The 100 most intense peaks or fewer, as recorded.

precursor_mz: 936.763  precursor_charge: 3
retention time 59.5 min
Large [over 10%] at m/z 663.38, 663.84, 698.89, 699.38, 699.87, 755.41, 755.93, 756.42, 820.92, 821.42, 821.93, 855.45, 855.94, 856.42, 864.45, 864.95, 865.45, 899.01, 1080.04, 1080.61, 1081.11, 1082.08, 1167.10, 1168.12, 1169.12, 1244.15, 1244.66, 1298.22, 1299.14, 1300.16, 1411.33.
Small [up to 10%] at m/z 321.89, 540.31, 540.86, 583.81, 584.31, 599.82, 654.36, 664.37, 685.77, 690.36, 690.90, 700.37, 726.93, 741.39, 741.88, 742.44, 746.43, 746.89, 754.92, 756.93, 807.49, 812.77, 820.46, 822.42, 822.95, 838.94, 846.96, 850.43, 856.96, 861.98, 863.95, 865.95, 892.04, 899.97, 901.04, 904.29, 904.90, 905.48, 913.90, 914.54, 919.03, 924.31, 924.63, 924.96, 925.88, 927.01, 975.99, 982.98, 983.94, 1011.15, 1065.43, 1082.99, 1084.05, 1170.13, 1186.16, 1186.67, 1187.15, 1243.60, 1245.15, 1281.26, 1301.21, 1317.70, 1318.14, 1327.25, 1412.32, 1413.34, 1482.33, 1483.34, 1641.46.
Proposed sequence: (tmt)-MHTGAGDQGGGQALMSPGSC(cam)LEDFR (99%)
Modifications: a TMT 6/10/11-plex tag on the N-terminus and carbamidomethylation on C20
Chemical formula: C112[13C]4H183N34[15N]O40S3
Share of listed intensity explained: 44%
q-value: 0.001
Species: Homo sapiens
Residues the ladder does not order: M1-A5, G6-D7, Q8-Q12, G18-S19, C20-D23, F24-R25
Peak assignments: [(321.89, "y2"), (663.38, "b12²⁺"), (698.89, "b13²⁺"), (726.93, "b5"), (741.39, "y13²⁺"), (755.41, "b14²⁺"), (820.92, "b15²⁺"), (838.94, "y6"), (864.95, "b16²⁺"), (899.01, "b7"), (899.97, "b7 M+1"), (982.98, "y8"), (983.94, "y8 M+1"), (1080.04, "y9"), (1167.10, "y10"), (1168.12, "y10 M+1"), (1244.15, "b23²⁺"), (1298.22, "y11"), (1299.14, "y11 M+1"), (1411.33, "y12"), (1412.32, "y12 M+1"), (1482.33, "y13"), (1483.34, "y13 M+1"), (1641.46, "b15")]

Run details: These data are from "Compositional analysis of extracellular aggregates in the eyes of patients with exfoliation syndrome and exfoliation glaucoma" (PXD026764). Source organism: Homo sapiens. Lens capsule and aqueous humor from cataract surgery patients with exfoliation syndrome or exfoliation glaucoma were compared with cataract controls using TMT proteomics. The aim was to define the composition of exfoliation material and find biomarkers. Recorded for this sample: material: lens capsule; fraction: 17% acetonitrile elution step. The enzyme used for digestion was trypsin. Acquired on Orbitrap Fusion with CID. Fragment masses are of low resolution, good to about 0.5 m/z.